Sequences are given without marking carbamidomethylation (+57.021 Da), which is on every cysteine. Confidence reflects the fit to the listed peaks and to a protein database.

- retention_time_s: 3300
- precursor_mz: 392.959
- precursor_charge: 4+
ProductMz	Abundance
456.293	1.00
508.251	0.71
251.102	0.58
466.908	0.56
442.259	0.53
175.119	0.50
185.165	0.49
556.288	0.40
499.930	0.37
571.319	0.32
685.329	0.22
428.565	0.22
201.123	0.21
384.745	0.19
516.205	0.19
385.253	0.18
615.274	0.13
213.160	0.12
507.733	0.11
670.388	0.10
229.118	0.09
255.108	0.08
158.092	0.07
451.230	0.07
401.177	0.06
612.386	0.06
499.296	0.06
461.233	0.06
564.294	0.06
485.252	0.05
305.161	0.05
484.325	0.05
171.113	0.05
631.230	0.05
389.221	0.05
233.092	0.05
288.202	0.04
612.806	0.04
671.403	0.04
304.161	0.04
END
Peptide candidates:
1. AVDREDDRLNPLR - 99%
Modifications: none | Molecular formula: C64H109N23O23 | Calculated monoisotopic mass: 1567.8067 Da | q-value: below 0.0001 | Source protein: Sporulation related protein (SPO2925, Q5LPC3) | Position in protein: 302-314 | Organism: Ruegeria pomeroyi
Ions assigned: 175.119 y1, 288.202 y2, 385.253 y3, 499.296 y4, 612.386 y5, 384.745 y6 2+, 442.259 y7 2+, 564.294 y9 2+, 428.565 y10 3+, 466.908 y11 3+, 499.930 y12 3+, 171.113 b2, 158.092 y1-NH3, 401.177 internal DRE, 516.205 internal DRED

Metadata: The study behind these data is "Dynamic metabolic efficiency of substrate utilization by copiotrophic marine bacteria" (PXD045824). The study's record names Alteromonas macleodii and Ruegeria pomeroyi DSS-3. The sample: strain: DSS-3; material: cells; medium: acetate. Proteins were subjected to digestion with trypsin. Recorded on Orbitrap Fusion.